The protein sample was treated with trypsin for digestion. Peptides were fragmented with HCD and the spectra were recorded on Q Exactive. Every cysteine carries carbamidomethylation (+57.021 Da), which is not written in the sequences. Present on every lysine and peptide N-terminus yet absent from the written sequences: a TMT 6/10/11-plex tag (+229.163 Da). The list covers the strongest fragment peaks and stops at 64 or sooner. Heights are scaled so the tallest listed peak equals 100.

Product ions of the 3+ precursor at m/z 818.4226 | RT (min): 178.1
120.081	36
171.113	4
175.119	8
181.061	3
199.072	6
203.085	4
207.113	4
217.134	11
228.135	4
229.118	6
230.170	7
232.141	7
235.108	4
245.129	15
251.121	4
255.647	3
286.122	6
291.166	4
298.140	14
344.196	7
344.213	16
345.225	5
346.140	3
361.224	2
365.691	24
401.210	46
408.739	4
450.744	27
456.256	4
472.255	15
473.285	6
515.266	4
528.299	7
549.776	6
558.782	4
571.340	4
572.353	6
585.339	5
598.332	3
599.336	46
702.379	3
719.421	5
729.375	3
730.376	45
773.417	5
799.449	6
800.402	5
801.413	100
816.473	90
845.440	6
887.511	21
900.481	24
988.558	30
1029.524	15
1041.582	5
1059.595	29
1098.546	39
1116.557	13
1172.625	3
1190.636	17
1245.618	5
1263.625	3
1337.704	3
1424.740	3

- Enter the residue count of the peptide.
  The peptide has 21 residues.

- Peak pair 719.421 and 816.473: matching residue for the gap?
  They sit 97.052 apart, and that matches proline (P) (residue mass 97.053).

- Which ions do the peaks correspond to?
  [(175.119, "y1"), (232.141, "y2"), (345.225, "y3"), (473.285, "y4"), (572.353, "y5"), (719.421, "y6"), (816.473, "y7"), (408.739, "y7++"), (887.511, "y8"), (988.558, "y9"), (1059.595, "y10"), (1190.636, "y11"), (1337.704, "y12"), (1424.740, "y13"), (344.213, "b1"), (528.299, "b3"), (599.336, "b4"), (730.376, "b5"), (801.413, "b6"), (900.481, "b7"), (1029.524, "b8"), (1116.557, "b9"), (1263.625, "b10"), (456.256, "y4-NH3"), (799.449, "y7-NH3"), (1041.582, "y10-H2O"), (1172.625, "y11-H2O"), (1098.546, "b9-H2O"), (1245.618, "b10-H2O"), (571.340, "a4"), (702.379, "a5"), (773.417, "a6"), (171.113, "internal AV"), (203.085, "internal AM"), (207.113, "internal SF-CO"), (217.134, "internal PF-CO"), (228.135, "internal VQ"), (229.118, "internal VE"), (235.108, "internal SF"), (245.129, "internal PF"), (344.196, "internal PFV"), (472.255, "internal PFVQ"), (585.339, "internal PFVQI"), (120.081, "F immonium"), (230.170, "tag ion")]

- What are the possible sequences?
  NPSAMAVESFMATAPFVQIGR
Certainty: 0.99

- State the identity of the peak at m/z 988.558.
  That peak, m/z 988.558, is y9: the last 9 residues (TAPFVQIGR), charge 1+.

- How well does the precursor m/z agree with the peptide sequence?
  Theoretical m/z = 818.4221, thus error = +0.6 ppm.